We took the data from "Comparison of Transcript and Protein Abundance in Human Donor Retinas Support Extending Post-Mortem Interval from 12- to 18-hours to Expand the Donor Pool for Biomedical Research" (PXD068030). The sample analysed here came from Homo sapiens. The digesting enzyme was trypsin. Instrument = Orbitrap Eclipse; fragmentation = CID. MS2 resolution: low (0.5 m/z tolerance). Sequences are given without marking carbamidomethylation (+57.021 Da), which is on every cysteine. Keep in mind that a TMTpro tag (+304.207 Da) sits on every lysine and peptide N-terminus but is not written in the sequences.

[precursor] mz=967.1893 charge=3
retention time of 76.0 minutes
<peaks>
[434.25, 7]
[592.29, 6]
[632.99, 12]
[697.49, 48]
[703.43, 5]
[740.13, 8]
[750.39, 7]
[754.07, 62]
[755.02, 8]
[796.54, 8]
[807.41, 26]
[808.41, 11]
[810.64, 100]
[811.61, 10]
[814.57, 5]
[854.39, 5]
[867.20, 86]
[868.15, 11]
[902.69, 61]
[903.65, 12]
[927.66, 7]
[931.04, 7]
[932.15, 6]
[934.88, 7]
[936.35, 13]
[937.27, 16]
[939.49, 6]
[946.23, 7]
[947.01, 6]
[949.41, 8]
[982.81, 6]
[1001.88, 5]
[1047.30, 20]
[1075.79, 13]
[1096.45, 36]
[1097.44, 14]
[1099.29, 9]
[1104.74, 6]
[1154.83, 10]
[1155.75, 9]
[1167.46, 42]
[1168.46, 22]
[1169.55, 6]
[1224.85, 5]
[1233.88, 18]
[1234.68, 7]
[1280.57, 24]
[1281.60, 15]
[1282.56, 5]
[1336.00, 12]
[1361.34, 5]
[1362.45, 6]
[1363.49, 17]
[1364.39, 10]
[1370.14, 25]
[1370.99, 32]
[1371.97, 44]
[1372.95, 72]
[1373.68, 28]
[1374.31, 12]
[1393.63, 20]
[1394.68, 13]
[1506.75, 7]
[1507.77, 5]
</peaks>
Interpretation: EGVLKEEILLACEGGTGTCVR, 0.99
Modified residues: only the fixed ones
Molecular formula: C111[13C]14H213N29[15N]4O40S2
Calculated monoisotopic mass: 2898.5440 Da
Precursor mass error: +0.7 ppm
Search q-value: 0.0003
Protein match: Adipose-secreted signaling protein (ADISSP, Q9GZN8)
Observed mass: 2898.546 Da
Order taken from the database: E1-L4, K5-E6, G15-T16, G17-V20
Matched peaks:
| m/z | ion |
|---|---|
| 592.29 | y5 |
| 632.99 | b6^2+ |
| 697.49 | y13^2+ or b7^2+ |
| 703.43 | b4 |
| 750.39 | y7 |
| 754.07 | y14^2+ or b8^2+ |
| 807.41 | y8 |
| 808.41 | y8 13C |
| 810.64 | b9^2+ |
| 867.20 | b10^2+ |
| 902.69 | b11^2+ |
| 936.35 | y9 |
| 982.81 | b12^2+ |
| 1047.30 | b13^2+ |
| 1075.79 | b14^2+ |
| 1096.45 | y10 |
| 1097.44 | y10 13C |
| 1099.29 | y17^2+ |
| 1154.83 | b16^2+ |
| 1167.46 | y11 |
| 1168.46 | y11 13C |
| 1233.88 | y20^2+ or b18^2+ |
| 1280.57 | y12 |
| 1281.60 | y12 13C |
| 1363.49 | b20^2+ |
| 1393.63 | y13 |
| 1394.68 | y13 13C |
| 1506.75 | y14 |
| 1507.77 | y14 13C |